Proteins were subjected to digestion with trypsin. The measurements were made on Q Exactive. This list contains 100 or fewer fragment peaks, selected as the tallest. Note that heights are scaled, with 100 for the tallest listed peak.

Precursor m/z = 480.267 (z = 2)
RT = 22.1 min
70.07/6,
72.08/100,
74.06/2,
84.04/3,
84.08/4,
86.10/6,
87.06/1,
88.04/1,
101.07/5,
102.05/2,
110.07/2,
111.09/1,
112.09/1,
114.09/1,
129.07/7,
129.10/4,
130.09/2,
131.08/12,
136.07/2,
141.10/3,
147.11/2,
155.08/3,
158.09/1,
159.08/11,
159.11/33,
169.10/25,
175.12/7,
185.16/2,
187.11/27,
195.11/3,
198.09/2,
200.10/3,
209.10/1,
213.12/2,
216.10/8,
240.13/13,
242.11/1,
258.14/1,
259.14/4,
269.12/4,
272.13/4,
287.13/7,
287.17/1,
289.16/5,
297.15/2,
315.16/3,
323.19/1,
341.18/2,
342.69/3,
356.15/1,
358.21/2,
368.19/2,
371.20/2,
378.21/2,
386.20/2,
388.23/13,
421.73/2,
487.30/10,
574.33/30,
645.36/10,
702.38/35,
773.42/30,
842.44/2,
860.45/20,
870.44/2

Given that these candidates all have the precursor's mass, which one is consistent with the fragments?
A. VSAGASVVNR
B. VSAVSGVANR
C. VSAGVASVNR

Answer: A
Matched b and y fragment ions: 14 for A, 7 for B and 11 for C.

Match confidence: 99%
Fragment ions: V immonium 72.08; N immonium 87.06; internal AG-CO 101.07; R-NH3 immonium 112.09; internal AG 129.07; internal SA-CO 131.08; y1-NH3 158.09; internal SA 159.08; a2 159.11; b2-H2O 169.10; y1 175.12; b2 187.11; internal SAG-H2O 198.09; internal AGA 200.10; internal SAG 216.10; b3-H2O 240.13; b3 258.14; y2-NH3 272.13; internal SAGA 287.13; a4 287.17; y2 289.16; b4-H2O 297.15; b4 315.16; y6++ 323.19; y7-H2O++ 342.69; a5 358.21; b5-H2O 368.19; y3-NH3 371.20; y8-H2O++ 378.21; b5 386.20; y3 388.23; y9-H2O++ 421.73; y4 487.30; y5 574.33; y6 645.36; y7 702.38; y8 773.42; y9-H2O 842.44; y9 860.45